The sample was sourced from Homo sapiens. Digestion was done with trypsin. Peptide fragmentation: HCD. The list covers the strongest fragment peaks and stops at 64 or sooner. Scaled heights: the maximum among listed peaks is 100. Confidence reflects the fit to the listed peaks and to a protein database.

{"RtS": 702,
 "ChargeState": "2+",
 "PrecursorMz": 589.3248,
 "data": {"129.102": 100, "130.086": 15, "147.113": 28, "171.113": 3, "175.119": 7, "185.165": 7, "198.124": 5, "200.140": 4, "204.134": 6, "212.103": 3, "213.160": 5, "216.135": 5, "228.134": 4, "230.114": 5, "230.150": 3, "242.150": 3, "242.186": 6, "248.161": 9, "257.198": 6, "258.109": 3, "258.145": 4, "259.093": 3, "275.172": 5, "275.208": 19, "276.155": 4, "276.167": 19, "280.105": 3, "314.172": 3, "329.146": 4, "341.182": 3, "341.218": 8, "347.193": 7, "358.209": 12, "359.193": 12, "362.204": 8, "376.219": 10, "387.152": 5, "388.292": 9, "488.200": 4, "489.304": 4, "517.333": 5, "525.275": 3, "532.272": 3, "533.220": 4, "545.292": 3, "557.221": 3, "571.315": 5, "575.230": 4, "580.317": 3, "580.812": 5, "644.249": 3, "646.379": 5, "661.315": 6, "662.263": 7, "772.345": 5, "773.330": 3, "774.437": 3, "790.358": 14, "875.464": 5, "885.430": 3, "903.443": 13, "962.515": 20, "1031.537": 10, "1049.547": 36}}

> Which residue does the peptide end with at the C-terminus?
The residue is lysine (K).

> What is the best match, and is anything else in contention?
KSSTQEEIKK
Confidence: 99%

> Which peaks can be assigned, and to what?
m/z 147.113: y1
m/z 275.208: y2
m/z 388.292: y3
m/z 517.333: y4
m/z 646.379: y5
m/z 774.437: y6
m/z 962.515: y8
m/z 1049.547: y9
m/z 525.275: y9^2
m/z 216.135: b2
m/z 532.272: b5
m/z 661.315: b6
m/z 790.358: b7
m/z 903.443: b8
m/z 1031.537: b9
m/z 129.102: y1-H2O
m/z 130.086: y1-NH3
m/z 257.198: y2-H2O
m/z 198.124: b2-H2O
m/z 772.345: b7-H2O
m/z 773.330: b7-NH3
m/z 885.430: b8-H2O
m/z 275.172: a3
m/z 580.317: prec-H2O^2
m/z 580.812: prec-NH3^2
m/z 212.103: internal TQ-H2O
m/z 230.114: internal TQ
m/z 242.186: internal IK
m/z 258.109: internal QE
m/z 259.093: internal EE
m/z 387.152: internal QEE
m/z 488.200: internal TQEE

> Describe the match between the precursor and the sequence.
The theoretical value, m/z 589.3248, yields a relative error of 0.0 ppm.